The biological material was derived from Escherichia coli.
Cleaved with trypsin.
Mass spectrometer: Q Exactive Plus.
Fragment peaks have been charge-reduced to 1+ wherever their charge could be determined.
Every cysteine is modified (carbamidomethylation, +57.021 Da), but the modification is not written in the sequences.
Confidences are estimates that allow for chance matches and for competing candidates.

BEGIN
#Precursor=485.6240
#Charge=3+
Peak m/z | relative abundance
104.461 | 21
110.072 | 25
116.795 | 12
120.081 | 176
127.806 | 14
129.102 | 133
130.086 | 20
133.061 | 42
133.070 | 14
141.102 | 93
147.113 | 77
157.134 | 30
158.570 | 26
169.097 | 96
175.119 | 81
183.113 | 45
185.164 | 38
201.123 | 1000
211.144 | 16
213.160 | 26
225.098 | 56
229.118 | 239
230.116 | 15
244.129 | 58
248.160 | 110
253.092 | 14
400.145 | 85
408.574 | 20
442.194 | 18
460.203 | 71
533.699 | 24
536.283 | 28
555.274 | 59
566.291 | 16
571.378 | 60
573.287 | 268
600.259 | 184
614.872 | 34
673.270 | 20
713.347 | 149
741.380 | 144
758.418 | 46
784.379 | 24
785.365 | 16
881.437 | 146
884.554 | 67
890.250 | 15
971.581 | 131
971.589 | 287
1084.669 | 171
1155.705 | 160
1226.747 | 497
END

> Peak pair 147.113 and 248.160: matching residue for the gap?
Observed difference: 101.047. Matching residue: threonine (T). Residue mass: 101.048.

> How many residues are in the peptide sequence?
14 residues.

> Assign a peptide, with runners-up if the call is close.
1. DLAAISGQKPLITK	very strong

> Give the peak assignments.
y1 +K 147.113
y2 +T 248.160
y5 +PLI 571.378
y8 +GQK 884.554
y9 +S 971.589
y10 +I 1084.669
y11 +A 1155.705
y12 +A 1226.747
b2 +DL 229.118
y1-H2O 129.102
y1-NH3 130.086
a2 201.123
int PL 211.144

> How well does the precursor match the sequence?
m/z (calc) = 485.6241; error = -0.2 ppm.